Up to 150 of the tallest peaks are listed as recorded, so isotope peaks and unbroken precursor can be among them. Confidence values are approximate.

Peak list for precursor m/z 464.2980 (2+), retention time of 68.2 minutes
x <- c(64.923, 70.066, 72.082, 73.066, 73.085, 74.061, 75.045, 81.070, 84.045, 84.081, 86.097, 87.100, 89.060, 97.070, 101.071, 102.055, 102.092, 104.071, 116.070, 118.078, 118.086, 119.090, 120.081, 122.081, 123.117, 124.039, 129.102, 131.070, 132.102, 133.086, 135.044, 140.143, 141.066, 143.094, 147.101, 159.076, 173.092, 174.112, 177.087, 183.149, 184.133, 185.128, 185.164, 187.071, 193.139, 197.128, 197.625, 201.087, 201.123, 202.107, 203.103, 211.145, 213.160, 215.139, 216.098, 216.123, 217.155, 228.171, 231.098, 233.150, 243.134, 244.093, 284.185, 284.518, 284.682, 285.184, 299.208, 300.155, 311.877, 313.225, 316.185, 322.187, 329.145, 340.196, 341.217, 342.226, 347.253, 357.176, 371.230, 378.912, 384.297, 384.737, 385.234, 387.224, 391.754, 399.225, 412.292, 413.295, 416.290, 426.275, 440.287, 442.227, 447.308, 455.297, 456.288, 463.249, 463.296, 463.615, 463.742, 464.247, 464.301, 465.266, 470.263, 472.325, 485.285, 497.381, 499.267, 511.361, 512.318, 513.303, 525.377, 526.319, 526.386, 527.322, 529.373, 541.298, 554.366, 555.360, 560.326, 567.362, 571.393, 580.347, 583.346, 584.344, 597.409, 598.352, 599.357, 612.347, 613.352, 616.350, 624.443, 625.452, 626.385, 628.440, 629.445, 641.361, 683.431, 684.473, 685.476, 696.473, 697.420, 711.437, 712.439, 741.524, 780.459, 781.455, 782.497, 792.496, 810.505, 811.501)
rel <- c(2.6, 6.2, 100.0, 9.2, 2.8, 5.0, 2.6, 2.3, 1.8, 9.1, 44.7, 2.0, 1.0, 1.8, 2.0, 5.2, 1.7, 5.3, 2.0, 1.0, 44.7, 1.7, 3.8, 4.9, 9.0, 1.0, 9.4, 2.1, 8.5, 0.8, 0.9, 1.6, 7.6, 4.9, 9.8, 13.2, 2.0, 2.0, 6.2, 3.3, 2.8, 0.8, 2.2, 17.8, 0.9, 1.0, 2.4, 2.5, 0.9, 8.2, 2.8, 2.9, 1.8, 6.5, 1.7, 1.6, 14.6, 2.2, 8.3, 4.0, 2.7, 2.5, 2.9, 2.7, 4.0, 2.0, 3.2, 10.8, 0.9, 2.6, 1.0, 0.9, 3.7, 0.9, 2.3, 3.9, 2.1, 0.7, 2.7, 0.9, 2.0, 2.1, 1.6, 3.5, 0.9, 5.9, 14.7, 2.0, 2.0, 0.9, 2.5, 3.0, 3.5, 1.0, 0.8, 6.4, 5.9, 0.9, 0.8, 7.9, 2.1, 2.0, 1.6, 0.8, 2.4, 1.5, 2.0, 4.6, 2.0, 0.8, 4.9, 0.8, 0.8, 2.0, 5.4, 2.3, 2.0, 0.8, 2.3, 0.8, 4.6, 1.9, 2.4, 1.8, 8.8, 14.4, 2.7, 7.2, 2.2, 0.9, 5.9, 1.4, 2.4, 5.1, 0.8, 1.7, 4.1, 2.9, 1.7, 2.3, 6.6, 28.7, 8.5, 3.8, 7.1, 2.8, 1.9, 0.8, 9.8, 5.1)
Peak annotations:
72.082,immonium V
73.085,immonium V iso1
84.045,immonium E-H2O
84.081,immonium K-NH3
86.097,immonium L/I
87.100,immonium L/I iso1
102.055,immonium E
118.086,y1
119.090,y1 iso1
159.076,a2
185.128,int(AI)
185.164,int(LV-CO)
187.071,b2
213.160,int(LV)
215.139,int(EL-CO)
217.155,y2
228.171,int(VK)
243.134,int(EL)
299.208,int(VKA)
300.155,b3
313.225,int(KAI)
371.230,a4
399.225,b4
412.292,int(LVKA)
413.295,int(LVKA) iso1
455.297,prec-H2O 2+
464.301,prec 2+
527.322,b5
529.373,y5
580.347,b6-H2O
598.352,b6
599.357,b6 iso1
628.440,y6
629.445,y6 iso1
711.437,b7
712.439,b7 iso1
741.524,y7
792.496,b8-H2O
810.505,b8
811.501,b8 iso1
Call: GELVKAIVV (confidence 99%)
Calculated mass: 926.5801 Da | Precursor mass error: +1.5 ppm | Bond coverage: 7 of 8 | Source protein: Polyamine-transporting ATPase 13A3 (ATP13A3, Q9H7F0) | Taxon: Homo sapiens | Neutral mass: 926.581 Da | Residues whose order the peaks leave open: G1-E2

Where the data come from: The sample is from Homo sapiens. Sample details: strain: HMy2.C1R transfected with HLA-B*40:02; material: B lymphoblastoid cells; extract: HLA class I-bound peptides (W6/32 immunoaffinity, acid elution). Proteolytic digestion was not part of the sample preparation. Tandem mass spectra were obtained on Q Exactive by means of HCD fragmentation.